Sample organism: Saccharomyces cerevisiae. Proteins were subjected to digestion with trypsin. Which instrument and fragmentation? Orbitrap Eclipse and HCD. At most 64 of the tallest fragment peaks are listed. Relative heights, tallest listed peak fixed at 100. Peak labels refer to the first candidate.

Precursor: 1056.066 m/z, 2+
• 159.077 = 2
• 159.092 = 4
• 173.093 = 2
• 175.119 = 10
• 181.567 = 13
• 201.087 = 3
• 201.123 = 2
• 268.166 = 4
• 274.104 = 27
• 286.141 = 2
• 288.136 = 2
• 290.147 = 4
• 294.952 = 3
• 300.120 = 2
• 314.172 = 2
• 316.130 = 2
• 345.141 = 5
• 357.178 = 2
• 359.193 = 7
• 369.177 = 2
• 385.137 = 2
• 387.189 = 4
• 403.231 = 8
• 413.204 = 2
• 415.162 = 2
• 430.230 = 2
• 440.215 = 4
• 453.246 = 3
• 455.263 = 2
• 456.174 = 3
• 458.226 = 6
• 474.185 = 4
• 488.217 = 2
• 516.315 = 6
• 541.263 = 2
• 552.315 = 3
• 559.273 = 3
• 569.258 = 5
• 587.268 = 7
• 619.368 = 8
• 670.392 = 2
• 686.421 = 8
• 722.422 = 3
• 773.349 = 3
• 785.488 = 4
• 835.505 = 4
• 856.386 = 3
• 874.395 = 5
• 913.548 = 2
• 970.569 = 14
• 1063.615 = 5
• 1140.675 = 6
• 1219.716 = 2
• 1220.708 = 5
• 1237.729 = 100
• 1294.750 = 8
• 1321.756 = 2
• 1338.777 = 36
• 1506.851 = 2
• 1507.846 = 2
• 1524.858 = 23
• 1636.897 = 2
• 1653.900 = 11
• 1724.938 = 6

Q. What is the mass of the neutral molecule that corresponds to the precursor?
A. Take the m/z, subtract 1.00728, multiply what remains by 2, and you get 2110.117 Da.

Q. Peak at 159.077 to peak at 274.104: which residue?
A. The observed gap, 115.027, agrees with the residue mass of aspartate (D), 115.027.

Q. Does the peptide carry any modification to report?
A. Yes, the peptide is modified: acetylation on K10 and acetylation on K14.

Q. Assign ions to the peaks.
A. 175.119 = y1, 290.147 = y2, 403.231 = y3, 516.315 = y4, 686.421 = y5, 785.488 = y6, 913.548 = y7, 970.569 = y8, 1140.675 = y9, 1237.729 = y10, 619.368 = y10^2+, 1338.777 = y11, 1524.858 = y12, 1653.900 = y13, 1724.938 = y14, 159.077 = b2, 274.104 = b3, 387.189 = b4, 458.226 = b5, 587.268 = b6, 773.349 = b7, 874.395 = b8, 1219.716 = y10-H2O, 1220.708 = y10-NH3, 1321.756 = y11-NH3, 1506.851 = y12-H2O, 369.177 = b4-H2O, 440.215 = b5-H2O, 569.258 = b6-H2O, 856.386 = b8-H2O, 359.193 = a4, 430.230 = a5, 559.273 = a6, 173.093 = internal AE-CO, 201.087 = internal AE, 268.166 = internal PK[Acetyl], 286.141 = internal GDI, 288.136 = internal WT, 314.172 = internal IAE, 316.130 = internal EW, 357.178 = internal GDIA, 453.246 = internal PK[Acetyl]GQ, 455.263 = internal K[Acetyl]GQV, 488.217 = internal AEWT, 552.315 = internal PK[Acetyl]GQV, 722.422 = internal PK[Acetyl]GQVK[Acetyl], 159.092 = W immonium, 1507.846 = y12-H2O isotope

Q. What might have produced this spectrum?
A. TGDIAEWTPK[Acetyl]GQVK[Acetyl]IIDR
ID confidence: 90%

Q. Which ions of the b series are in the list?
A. b2, b3, b4, b5, b6, b7 and b8.

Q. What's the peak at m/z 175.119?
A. Ion y1 is the peak at m/z 175.119: the last residue (R), charge 1+.

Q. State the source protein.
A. Long-chain-fatty-acid--CoA ligase 4 (FAA4, P47912), residues 532 to 549.